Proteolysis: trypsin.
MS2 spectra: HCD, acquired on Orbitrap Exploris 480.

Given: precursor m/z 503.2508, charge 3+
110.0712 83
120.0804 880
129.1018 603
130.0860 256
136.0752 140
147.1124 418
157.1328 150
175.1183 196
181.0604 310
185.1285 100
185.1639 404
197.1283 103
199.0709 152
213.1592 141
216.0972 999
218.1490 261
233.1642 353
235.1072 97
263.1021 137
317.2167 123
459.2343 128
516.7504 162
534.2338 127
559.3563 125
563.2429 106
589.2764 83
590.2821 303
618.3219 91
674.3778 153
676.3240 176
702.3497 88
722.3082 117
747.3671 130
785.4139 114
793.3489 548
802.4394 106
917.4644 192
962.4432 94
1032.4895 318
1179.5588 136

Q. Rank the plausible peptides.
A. SQIFDDQDNKVAK
How sure: 99%

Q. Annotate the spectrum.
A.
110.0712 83 none
120.0804 880 imm(F)
129.1018 603 y1-H2O
130.0860 256 y1-NH3
136.0752 140 none
147.1124 418 y1
157.1328 150 none
175.1183 196 none
181.0604 310 none
185.1285 100 none
185.1639 404 none
197.1283 103 none
199.0709 152 b2-NH3
213.1592 141 none
216.0972 999 b2
218.1490 261 y2
233.1642 353 none
235.1072 97 internal-FD-CO
263.1021 137 internal-FD
317.2167 123 y3
459.2343 128 y8++
516.7504 162 y9++
534.2338 127 none
559.3563 125 y5
563.2429 106 none
589.2764 83 none
590.2821 303 y10++
618.3219 91 none
674.3778 153 y6
676.3240 176 none
702.3497 88 none
722.3082 117 none
747.3671 130 none
785.4139 114 y7-NH3
793.3489 548 none
802.4394 106 y7
917.4644 192 y8
962.4432 94 none
1032.4895 318 y9
1179.5588 136 y10

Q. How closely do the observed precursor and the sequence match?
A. Theoretical m/z = 503.2511, thus error = -0.6 ppm.